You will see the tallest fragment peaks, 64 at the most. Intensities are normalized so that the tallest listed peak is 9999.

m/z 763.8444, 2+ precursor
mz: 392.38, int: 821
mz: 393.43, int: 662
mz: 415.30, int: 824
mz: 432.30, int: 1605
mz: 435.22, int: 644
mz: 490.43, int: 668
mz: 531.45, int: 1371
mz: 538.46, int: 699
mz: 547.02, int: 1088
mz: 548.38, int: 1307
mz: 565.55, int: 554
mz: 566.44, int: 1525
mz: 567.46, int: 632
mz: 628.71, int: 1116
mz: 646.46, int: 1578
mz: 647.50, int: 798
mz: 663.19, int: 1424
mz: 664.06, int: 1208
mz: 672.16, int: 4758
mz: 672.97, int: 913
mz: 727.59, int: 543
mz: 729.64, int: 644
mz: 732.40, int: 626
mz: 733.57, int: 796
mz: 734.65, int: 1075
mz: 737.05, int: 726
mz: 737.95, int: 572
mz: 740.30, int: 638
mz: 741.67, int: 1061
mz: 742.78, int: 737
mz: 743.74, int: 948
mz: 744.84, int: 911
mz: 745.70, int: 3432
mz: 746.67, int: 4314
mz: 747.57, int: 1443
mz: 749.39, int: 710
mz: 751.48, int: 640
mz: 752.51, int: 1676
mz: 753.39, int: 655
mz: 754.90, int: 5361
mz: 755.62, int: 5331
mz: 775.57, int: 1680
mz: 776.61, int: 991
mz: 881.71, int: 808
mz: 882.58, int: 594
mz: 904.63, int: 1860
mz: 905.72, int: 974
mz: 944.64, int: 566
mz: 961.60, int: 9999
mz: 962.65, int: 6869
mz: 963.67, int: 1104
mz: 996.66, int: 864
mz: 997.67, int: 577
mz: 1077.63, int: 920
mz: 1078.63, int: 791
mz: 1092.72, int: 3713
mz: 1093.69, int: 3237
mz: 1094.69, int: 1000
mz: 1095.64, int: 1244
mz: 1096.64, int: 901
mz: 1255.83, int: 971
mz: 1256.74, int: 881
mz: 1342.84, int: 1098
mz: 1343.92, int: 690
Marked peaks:
y4	432.30
y5 +V	531.45
y6 +D	646.46
y7 +E	775.57
y8 +E	904.63
y9 +G	961.60
y10 +M	1092.72
y10++	547.02
y11 +Y	1255.83
y11++	628.71
y12 +S	1342.84
y12++	672.16
b5	566.44
b7 +GE	752.51
b9 +ED	996.66
b10 +V	1095.64
y4-NH3	415.30
y9-NH3	944.64
b5-H2O	548.38
b10-H2O	1077.63
a5	538.46
p-H2O++	754.90
b5 isotope	567.46
y6 isotope	647.50
b7 isotope	753.39
y7 isotope	776.61
y8 isotope	905.72
y9 isotope	962.65
b9 isotope	997.67
y10 isotope	1093.69
b10 isotope	1096.64
y11 isotope	1256.74
y12 isotope	1343.92
Peptide call: LASYMGEEDVNNGK, very high, 99%
Elemental formula: C63H99N17O25S
Cleavages seen: 9 of 13
Protein: Malic enzyme (SELMODRAFT_110809, D8S831)
Location: 536-549
Organism: Selaginella moellendorffii
Measured neutral mass: 1525.674 Da

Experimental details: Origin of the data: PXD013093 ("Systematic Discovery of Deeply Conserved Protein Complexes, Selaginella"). The sample originates from Selaginella moellendorffii. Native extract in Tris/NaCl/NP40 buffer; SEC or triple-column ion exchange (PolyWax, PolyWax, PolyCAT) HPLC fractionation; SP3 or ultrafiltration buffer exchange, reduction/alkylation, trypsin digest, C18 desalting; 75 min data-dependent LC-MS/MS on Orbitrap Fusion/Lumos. Sample details: run type: fraction series; material: green tissue; extract: native protein extract, size exclusion chromatography; fraction: SEC fraction 20. Protease for the digest: trypsin. These spectra were measured on Orbitrap Fusion Lumos. Low-resolution MS/MS; allow 0.5 m/z on fragment masses.